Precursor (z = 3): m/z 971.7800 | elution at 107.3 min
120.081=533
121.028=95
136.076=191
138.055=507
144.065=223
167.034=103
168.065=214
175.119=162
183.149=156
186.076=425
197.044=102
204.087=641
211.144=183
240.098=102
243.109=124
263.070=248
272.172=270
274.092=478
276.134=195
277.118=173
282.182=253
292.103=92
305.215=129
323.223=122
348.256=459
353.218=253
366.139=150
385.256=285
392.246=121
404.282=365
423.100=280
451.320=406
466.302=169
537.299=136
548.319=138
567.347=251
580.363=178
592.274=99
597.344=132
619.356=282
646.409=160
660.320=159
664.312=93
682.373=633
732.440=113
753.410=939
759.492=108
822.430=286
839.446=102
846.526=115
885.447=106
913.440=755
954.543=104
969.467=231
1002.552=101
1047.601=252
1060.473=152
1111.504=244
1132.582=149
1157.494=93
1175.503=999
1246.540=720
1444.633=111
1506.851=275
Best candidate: (tmtpro)-VYDAC(cam)M(ox)DAFDC(cam)LPLAALMNQQF (90%)
Monoisotopic mass: 2912.3178 Da
Error: +0.1 ppm
Cleavages seen: 9 of 21
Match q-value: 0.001
Species: Rattus norvegicus
Measured neutral mass: 2912.318 Da
Assignments: {"b7": 1175.50, "b4": 753.41, "b5": 913.44, "b8": 1246.54, "b3": 682.37, "imm(F)": 120.08, "b1": 404.28, "internal-C(cam)M(ox)D": 423.10, "internal-PLAA": 353.22, "internal-PLA": 282.18, "b2": 567.35, "b7-64": 1111.50, "y2-18": 276.13, "imm(Y)": 136.08, "y2-17": 277.12, "internal-PLAAL": 466.30, "b6": 1060.47, "y10": 1132.58, "internal-PLAALM": 597.34, "intact tag": 305.22, "b10-64": 1444.63, "a5": 885.45, "b7-18": 1157.49}

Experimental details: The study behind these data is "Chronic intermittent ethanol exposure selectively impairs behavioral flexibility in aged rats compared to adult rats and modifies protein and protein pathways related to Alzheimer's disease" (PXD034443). Source organism: Rattus norvegicus. Sample details: material: hippocampus; time: aged (70 weeks old at start); tmt mix: ethanol gavage and water gavage rats; fraction: 17. The digesting enzyme was trypsin. Analysis was carried out on Q Exactive HF.